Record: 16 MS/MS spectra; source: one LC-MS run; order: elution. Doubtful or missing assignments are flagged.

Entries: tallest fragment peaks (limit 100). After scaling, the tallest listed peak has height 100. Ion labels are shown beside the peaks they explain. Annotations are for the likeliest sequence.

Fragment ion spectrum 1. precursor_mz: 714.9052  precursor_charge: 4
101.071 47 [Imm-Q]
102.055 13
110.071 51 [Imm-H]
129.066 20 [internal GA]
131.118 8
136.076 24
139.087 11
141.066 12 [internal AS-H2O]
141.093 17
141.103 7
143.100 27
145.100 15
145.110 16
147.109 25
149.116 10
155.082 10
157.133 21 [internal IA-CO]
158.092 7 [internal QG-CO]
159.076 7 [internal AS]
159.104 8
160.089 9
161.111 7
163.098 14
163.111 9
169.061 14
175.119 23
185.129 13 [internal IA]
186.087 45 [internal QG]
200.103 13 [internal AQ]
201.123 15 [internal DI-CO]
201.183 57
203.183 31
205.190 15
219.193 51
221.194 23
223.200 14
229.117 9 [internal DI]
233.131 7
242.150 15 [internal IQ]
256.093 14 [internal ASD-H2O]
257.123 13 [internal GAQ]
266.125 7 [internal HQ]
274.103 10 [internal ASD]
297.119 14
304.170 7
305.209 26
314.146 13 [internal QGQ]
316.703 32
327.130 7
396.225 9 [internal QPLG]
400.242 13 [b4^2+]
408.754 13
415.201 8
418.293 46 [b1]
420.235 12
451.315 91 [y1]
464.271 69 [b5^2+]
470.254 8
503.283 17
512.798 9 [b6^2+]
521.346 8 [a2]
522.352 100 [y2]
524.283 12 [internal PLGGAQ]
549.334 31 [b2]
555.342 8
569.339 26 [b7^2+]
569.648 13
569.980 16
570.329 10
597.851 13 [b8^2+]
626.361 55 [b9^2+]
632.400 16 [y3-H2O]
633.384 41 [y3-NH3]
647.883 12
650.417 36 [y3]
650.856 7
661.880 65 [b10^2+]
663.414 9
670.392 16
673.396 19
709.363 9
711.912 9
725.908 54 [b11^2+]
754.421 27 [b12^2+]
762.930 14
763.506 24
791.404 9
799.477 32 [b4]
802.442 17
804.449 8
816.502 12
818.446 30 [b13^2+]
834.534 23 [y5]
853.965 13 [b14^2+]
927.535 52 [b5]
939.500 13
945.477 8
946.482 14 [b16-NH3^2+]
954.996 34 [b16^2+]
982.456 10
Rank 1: (itraq8)-IMIHQPLGGAQGQASDIAIQAK(itraq8) at M+1
Certainty: 99%

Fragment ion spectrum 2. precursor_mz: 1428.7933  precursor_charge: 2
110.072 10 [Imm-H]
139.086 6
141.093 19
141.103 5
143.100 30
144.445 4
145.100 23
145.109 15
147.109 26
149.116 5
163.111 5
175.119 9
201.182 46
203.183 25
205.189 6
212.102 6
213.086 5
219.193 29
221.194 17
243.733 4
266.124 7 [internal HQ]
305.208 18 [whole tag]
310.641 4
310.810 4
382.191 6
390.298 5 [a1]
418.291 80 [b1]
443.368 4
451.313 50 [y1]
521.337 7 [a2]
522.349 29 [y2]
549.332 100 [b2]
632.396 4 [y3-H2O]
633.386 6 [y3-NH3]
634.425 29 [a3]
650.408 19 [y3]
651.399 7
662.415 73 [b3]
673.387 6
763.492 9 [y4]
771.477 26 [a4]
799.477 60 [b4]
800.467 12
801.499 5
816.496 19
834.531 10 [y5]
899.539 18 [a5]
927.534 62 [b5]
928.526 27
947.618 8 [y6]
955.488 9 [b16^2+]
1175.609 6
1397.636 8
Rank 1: (itraq8)-IMIHQPLGGAQGQ(deam)ASDIAIQAK(itraq8)
Certainty: 40%
Also possible: (itraq8)-IMIHQPLGGAQ(deam)GQASDIAIQAK(itraq8) - 35%; (itraq8)-IMIHQPLGGAQGQASDIAIQAK(itraq8) at M+1 - 10%; (itraq8)-IMIHQ(deam)PLGGAQGQASDIAIQAK(itraq8) - 5%
Either deamidation, or the instrument picked a heavier isotope.

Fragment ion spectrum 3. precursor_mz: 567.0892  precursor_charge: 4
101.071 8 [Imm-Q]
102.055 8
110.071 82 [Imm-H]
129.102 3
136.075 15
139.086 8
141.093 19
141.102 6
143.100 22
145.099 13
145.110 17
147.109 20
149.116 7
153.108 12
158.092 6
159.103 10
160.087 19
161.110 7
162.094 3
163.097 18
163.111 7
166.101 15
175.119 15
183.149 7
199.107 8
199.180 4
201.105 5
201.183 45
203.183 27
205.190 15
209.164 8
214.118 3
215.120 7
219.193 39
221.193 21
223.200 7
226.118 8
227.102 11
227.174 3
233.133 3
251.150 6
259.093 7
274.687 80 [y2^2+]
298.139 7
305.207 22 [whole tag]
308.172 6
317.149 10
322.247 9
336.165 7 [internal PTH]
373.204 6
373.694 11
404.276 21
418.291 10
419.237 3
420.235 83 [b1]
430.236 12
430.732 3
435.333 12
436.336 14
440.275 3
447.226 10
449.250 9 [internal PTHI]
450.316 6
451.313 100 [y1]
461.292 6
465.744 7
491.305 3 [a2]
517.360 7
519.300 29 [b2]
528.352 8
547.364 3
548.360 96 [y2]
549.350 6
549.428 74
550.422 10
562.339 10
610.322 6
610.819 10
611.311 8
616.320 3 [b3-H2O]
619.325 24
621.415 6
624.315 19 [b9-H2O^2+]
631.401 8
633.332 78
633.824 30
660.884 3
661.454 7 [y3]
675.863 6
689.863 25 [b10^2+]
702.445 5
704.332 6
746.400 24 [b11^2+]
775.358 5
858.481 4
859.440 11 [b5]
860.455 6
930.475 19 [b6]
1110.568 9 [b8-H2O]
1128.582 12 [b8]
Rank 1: (itraq8)-DVN(deam)PQAPTHILIIPK(itraq8)
Certainty: 55%
Also possible: (itraq8)-DVNPQ(deam)APTHILIIPK(itraq8) - 40%
The site of the modification is ambiguous.

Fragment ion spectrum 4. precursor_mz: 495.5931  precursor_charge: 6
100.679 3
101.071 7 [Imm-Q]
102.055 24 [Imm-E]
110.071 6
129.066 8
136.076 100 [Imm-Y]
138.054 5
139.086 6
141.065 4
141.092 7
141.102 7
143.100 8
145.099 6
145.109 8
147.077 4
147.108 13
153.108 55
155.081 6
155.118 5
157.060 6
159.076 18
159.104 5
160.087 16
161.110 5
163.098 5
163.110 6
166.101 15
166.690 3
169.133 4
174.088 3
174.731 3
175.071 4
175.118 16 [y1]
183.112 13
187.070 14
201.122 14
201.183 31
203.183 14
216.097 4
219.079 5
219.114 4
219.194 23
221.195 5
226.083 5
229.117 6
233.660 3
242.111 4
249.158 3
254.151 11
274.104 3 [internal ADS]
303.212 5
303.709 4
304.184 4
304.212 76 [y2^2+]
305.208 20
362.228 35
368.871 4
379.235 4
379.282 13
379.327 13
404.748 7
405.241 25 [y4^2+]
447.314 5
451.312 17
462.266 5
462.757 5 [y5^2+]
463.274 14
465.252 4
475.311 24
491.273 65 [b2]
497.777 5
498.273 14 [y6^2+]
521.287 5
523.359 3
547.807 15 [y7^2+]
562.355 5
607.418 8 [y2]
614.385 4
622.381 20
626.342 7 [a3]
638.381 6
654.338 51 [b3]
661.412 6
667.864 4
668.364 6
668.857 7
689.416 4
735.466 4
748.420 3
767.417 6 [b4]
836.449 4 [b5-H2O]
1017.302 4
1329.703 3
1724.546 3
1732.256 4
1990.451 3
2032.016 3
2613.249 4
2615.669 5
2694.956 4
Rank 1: (itraq8)-GEYLSSSQLDALSAM(ox)VADSN(deam)K(itraq8)R at M+1
Certainty: 70%
Also possible: something else - 30%

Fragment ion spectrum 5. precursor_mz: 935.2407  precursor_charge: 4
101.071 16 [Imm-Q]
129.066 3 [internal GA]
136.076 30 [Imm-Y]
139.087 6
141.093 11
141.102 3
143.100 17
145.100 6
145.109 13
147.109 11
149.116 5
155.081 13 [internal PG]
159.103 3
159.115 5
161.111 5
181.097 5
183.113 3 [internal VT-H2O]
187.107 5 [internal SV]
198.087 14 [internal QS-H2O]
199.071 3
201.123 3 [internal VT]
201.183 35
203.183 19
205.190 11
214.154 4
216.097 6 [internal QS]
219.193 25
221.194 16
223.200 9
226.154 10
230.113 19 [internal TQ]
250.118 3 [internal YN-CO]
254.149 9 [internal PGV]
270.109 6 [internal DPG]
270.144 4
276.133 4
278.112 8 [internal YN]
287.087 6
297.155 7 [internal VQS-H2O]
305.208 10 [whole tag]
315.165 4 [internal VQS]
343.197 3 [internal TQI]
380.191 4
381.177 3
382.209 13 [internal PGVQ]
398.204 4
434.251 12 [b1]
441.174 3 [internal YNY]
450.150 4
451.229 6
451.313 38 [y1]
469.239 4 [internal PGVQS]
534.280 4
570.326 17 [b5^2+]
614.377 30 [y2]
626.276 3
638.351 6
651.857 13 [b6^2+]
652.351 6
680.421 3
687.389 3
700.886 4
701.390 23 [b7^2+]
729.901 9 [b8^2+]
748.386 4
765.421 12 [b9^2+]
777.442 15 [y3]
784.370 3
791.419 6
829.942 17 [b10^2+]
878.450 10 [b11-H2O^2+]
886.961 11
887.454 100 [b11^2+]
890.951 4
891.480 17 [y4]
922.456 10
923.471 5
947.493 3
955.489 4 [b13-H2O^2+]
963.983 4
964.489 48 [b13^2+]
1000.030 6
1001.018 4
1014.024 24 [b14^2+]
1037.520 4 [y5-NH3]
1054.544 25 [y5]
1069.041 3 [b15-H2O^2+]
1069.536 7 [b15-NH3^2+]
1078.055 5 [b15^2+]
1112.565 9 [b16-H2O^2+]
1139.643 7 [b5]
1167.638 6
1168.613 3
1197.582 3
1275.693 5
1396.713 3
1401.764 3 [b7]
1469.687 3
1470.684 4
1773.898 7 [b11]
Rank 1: (itraq8)-ETGK(itraq8)DYVGAEDPGVQSVTQIYNYYK(itraq8) at M+1
Certainty: 98%

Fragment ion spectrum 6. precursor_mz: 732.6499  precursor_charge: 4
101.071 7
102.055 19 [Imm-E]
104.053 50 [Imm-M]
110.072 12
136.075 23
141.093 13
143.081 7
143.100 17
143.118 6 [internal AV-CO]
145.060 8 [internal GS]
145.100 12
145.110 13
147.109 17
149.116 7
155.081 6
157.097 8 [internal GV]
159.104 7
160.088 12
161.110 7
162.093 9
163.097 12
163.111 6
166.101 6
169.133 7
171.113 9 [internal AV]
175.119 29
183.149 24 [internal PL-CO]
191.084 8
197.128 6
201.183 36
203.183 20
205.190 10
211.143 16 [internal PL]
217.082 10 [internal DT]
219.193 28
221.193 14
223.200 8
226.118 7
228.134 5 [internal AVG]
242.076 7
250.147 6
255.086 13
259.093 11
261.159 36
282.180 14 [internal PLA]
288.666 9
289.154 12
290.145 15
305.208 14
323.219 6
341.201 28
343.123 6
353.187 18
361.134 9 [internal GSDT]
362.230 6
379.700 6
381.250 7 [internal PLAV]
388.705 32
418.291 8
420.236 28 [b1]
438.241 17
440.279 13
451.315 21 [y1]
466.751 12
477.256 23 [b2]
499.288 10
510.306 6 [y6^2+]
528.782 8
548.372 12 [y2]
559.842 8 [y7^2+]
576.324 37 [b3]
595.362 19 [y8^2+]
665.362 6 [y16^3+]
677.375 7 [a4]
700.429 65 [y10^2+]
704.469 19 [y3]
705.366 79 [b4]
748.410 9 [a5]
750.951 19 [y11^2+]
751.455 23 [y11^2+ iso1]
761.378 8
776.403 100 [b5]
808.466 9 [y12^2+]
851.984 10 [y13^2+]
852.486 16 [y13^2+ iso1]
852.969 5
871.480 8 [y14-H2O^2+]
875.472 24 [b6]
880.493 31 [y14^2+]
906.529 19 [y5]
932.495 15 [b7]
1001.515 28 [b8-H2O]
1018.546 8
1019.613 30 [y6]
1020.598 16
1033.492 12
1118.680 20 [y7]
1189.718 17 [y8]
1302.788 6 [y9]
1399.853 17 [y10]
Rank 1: (itraq8)-DGVEAVGSM(ox)GSDTPLAVLSDRPK(itraq8) at M+2
Certainty: 90%

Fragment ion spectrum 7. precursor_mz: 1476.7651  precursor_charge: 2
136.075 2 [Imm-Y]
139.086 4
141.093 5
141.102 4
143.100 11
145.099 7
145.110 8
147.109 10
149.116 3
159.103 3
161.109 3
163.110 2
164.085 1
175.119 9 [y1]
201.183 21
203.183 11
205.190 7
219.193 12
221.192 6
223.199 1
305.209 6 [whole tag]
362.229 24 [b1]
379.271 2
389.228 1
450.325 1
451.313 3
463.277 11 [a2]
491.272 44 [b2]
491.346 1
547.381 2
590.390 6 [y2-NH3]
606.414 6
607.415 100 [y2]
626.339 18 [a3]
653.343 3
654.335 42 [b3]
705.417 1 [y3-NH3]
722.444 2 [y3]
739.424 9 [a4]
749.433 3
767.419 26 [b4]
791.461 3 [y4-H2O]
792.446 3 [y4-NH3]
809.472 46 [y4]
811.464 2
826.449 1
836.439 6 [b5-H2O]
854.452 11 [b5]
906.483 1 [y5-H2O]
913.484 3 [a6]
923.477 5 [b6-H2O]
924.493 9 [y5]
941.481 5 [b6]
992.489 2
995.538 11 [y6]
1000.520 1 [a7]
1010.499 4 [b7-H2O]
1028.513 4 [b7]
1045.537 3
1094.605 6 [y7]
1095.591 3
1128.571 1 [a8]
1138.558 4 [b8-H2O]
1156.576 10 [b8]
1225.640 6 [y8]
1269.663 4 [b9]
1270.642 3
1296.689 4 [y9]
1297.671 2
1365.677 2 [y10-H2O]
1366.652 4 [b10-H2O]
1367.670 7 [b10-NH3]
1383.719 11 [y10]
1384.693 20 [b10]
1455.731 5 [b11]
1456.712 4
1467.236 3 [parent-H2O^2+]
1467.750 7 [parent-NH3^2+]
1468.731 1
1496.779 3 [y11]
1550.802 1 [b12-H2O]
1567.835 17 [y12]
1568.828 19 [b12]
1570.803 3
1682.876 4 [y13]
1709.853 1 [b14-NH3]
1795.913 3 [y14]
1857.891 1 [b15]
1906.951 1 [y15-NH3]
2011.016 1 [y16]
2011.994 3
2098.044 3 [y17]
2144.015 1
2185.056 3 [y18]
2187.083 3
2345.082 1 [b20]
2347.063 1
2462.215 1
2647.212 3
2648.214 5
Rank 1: (itraq8)-GEYLSSSQLDALSAMVADSN(deam)K(itraq8)R at M+1
Certainty: 90%

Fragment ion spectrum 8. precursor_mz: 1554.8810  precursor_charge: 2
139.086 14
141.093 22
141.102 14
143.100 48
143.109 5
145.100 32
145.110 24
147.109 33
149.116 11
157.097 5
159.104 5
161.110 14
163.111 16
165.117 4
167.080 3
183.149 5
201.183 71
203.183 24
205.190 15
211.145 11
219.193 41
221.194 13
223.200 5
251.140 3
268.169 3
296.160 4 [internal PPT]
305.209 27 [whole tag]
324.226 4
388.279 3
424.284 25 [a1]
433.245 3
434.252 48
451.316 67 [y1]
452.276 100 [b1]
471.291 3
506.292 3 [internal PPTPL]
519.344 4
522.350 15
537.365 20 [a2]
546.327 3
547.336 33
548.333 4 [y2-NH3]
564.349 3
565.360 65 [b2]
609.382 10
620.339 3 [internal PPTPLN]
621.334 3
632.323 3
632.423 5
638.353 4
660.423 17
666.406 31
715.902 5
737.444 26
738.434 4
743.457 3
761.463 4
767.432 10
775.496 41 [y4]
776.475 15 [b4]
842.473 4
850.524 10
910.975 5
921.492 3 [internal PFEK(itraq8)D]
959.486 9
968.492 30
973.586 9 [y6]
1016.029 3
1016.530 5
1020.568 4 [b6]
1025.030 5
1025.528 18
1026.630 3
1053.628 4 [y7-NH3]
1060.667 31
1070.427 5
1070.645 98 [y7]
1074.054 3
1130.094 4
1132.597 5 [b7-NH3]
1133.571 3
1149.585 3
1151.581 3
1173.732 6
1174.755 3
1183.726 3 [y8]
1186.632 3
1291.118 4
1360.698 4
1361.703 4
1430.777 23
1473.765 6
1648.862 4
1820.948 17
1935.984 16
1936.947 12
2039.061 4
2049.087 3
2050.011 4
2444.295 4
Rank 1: (itraq8)-FIPNPFEK(itraq8)DEVIPPTPLNK(itraq8) at M+1
Certainty: 85%
Also possible: something else - 15%

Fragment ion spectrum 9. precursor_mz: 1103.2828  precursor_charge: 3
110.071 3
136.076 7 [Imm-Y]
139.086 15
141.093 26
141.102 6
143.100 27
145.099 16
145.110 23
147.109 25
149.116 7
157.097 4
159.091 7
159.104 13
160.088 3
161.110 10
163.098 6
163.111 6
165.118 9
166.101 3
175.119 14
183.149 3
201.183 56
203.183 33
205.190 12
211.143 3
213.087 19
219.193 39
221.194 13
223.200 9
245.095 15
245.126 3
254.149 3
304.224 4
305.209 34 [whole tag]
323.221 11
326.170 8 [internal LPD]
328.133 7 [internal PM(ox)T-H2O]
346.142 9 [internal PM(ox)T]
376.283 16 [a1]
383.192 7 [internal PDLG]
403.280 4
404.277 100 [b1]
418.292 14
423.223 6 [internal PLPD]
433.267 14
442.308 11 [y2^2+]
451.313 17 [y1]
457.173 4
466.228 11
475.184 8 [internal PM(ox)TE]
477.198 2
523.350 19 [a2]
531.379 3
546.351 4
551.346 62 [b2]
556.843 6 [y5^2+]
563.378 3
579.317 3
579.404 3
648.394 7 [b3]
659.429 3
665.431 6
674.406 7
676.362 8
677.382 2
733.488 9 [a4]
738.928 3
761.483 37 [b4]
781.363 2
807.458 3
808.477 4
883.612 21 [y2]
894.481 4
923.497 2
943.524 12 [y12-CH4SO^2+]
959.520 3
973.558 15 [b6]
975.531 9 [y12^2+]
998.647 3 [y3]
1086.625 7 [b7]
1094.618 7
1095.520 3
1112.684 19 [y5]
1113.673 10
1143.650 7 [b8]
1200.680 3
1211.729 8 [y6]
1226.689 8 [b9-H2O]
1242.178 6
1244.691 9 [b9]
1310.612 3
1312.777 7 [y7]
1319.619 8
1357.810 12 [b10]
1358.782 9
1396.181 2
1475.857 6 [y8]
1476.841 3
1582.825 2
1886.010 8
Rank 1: (itraq8)-VFPLPDLGTLPM(ox)TEYTVGGDK(itraq8)K(itraq8) at M+1
Certainty: 99%

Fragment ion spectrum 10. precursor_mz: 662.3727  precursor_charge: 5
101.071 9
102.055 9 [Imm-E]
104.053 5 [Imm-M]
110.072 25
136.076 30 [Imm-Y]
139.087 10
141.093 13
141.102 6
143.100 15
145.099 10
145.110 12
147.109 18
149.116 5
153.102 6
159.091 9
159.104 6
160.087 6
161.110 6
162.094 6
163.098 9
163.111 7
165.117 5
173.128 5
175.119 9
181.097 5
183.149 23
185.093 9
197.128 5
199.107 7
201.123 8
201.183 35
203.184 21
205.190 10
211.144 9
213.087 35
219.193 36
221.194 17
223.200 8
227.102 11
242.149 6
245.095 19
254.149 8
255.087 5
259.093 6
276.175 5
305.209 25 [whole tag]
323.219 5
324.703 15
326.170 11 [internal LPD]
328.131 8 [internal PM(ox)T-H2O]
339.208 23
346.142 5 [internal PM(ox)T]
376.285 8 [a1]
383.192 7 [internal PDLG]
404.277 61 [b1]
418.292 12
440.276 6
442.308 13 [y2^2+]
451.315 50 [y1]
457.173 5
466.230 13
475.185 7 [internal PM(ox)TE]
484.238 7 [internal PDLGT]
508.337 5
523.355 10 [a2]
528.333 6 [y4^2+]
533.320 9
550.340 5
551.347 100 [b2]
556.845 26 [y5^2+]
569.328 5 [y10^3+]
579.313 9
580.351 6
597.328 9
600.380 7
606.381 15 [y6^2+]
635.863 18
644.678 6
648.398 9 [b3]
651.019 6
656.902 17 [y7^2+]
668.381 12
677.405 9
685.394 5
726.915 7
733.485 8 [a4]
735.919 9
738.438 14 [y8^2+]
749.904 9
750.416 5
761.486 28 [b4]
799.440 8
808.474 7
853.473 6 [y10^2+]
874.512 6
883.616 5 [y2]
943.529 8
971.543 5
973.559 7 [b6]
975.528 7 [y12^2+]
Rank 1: (itraq8)-VFPLPDLGTLPM(ox)TEYTVGGDK(itraq8)K(itraq8) at M+1
Certainty: 99%

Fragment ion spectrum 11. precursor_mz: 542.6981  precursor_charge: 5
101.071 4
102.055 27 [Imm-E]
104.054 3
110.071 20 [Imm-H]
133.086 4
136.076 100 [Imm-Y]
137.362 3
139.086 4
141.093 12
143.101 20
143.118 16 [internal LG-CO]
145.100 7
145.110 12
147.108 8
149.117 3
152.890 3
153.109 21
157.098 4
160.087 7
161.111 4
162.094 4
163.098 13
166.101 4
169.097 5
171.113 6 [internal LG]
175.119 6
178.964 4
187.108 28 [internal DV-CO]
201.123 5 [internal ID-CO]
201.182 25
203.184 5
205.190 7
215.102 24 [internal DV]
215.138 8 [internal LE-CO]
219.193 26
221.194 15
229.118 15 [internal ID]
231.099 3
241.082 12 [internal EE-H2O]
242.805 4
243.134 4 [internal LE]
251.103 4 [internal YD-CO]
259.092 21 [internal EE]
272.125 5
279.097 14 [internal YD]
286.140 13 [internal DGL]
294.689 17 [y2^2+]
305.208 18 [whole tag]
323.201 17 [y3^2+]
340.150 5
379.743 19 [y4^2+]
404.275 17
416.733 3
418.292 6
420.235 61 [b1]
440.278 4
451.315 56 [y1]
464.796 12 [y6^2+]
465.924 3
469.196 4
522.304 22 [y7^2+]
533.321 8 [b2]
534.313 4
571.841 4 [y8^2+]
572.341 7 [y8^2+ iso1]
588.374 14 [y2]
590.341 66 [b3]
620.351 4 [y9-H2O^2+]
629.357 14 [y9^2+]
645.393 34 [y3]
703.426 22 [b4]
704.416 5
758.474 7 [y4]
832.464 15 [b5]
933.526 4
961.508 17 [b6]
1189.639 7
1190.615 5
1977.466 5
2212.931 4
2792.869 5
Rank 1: (itraq8)-DLGLEEIDVYDVDGLLGHK(itraq8) at M+1
Certainty: 99%

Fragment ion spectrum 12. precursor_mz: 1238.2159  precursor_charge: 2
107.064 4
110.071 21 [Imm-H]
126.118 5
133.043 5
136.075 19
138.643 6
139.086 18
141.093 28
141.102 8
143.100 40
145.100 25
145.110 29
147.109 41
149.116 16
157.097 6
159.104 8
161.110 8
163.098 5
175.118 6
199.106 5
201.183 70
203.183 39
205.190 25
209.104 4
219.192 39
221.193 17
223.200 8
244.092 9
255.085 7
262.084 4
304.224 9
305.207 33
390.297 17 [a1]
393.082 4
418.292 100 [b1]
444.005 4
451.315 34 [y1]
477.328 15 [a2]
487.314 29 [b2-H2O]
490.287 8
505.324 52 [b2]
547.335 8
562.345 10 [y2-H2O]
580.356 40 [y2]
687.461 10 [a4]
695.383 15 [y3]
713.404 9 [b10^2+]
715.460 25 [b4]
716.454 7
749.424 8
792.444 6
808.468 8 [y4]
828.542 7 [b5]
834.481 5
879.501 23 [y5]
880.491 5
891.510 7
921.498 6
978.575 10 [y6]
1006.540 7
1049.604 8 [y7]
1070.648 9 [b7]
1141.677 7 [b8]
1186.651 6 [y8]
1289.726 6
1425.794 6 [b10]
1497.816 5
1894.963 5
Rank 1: (itraq8)-LSPIIQNAFHAVAIDEK(itraq8) at M+1
Certainty: 99%

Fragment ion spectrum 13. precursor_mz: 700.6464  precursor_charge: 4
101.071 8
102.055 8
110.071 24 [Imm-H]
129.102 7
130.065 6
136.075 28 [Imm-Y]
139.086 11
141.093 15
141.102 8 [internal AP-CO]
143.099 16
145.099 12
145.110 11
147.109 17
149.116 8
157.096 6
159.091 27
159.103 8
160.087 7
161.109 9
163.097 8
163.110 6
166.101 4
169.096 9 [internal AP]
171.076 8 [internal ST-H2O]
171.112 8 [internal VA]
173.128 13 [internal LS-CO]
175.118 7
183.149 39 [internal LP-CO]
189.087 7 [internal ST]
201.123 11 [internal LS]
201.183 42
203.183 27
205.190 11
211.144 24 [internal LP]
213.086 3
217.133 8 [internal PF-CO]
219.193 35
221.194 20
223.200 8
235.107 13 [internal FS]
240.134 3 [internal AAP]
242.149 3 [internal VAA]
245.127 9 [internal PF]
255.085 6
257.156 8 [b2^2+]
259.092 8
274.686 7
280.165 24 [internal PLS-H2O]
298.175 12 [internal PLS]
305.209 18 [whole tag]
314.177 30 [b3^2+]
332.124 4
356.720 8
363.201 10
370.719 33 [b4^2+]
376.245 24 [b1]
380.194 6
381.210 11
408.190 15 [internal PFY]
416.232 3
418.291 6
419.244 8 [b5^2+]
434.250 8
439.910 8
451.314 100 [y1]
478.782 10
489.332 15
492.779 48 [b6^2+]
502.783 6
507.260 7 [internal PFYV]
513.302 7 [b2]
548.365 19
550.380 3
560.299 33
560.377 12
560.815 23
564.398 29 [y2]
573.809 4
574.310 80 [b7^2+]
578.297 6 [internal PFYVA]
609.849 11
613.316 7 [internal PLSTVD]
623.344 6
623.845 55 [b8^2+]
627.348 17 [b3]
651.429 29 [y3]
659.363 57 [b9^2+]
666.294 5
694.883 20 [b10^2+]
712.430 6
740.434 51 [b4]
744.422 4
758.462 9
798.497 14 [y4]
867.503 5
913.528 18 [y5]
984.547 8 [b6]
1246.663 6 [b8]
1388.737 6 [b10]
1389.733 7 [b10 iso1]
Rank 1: (itraq8)-AHNLPFYVAAPLSTVDFSLK(itraq8) at M+1
Certainty: 99%

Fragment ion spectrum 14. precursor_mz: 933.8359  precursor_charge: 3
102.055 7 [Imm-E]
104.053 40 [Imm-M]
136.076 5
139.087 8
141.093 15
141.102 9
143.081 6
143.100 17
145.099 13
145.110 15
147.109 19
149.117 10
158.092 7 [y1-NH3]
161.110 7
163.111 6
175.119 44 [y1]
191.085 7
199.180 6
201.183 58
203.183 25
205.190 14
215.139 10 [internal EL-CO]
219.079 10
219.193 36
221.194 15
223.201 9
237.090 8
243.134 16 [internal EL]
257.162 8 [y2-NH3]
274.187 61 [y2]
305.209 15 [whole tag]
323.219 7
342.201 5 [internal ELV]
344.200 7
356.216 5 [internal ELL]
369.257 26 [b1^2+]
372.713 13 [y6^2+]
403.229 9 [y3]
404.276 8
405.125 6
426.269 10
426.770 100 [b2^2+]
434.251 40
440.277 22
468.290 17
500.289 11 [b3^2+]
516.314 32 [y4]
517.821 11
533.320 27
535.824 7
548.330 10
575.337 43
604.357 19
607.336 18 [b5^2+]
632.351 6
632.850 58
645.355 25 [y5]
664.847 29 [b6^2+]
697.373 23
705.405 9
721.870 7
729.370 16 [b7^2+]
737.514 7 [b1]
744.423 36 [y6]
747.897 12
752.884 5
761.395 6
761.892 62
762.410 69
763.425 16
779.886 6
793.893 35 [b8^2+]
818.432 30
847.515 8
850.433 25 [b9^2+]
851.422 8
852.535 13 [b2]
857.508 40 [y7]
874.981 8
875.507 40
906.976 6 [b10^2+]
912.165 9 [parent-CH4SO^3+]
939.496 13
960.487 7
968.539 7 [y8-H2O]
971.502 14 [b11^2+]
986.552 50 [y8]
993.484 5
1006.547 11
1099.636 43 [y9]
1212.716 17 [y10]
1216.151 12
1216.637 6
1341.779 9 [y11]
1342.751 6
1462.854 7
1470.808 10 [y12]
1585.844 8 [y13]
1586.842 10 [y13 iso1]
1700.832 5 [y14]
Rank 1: (itraq8)-K(itraq8)DM(ox)VDDEELLELVELEVR at M+1
Certainty: 99%

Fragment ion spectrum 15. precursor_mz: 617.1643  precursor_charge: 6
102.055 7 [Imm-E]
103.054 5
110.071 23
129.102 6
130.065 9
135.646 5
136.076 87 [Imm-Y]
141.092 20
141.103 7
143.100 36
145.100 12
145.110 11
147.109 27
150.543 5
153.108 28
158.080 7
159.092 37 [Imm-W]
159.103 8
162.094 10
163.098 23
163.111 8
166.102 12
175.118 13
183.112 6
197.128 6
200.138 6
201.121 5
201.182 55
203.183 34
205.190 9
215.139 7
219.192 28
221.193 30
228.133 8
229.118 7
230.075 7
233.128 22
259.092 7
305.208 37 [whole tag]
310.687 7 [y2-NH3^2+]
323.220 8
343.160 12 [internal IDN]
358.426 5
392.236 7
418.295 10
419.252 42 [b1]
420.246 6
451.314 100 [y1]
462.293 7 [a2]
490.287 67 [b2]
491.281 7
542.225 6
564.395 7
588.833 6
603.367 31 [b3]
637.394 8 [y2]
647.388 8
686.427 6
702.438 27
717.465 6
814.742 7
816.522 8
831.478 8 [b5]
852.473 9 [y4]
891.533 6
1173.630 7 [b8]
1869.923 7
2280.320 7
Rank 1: (itraq8)-NAIIDNLDYAFTN(deam)GIDK(itraq8)DEITNWK(itraq8) at M+1
Certainty: 80%
Also possible: (itraq8)-NAIIDNLDYAFTNGIDK(itraq8)DEITNWK(itraq8) at M+2 - 10%
Either deamidation, or the instrument picked a heavier isotope.

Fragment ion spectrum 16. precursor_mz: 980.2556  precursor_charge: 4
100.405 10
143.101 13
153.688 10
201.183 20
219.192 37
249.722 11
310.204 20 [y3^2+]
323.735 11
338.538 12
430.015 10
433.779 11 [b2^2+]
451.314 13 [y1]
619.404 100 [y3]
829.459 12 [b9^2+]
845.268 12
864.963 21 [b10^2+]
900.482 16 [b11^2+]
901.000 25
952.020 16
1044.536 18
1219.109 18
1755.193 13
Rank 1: (itraq8)-EK(itraq8)PFNVGYNAATGEFSDMFEAGIVDPAK(itraq8) at M+1
Certainty: 15%
Also possible: (itraq8)-EK(itraq8)PFNVGYN(deam)AATGEFSDMFEAGIVDPAK(itraq8) - 10%; (itraq8)-EK(itraq8)PFN(deam)VGYNAATGEFSDMFEAGIVDPAK(itraq8) - 10%; something else - 65%

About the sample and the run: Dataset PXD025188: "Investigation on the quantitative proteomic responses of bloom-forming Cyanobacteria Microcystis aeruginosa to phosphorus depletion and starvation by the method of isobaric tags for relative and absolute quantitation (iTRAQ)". The sample originates from Microcystis aeruginosa. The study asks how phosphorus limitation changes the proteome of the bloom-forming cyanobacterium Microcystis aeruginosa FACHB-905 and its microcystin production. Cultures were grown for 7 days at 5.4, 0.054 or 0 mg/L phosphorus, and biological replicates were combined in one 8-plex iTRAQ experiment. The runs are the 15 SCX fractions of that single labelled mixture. Sample details: strain: FACHB-905; material: cells; medium: BG-11 with varied phosphorus; time: 7 days; mixed conditions: phosphorus 5.4 mg/L (2 replicates), 0.054 mg/L (3 replicates), 0 mg/L (3 replicates); fraction: SCX fraction 10. The protease here was trypsin. Instrument: Q Exactive HF; fragmentation: HCD.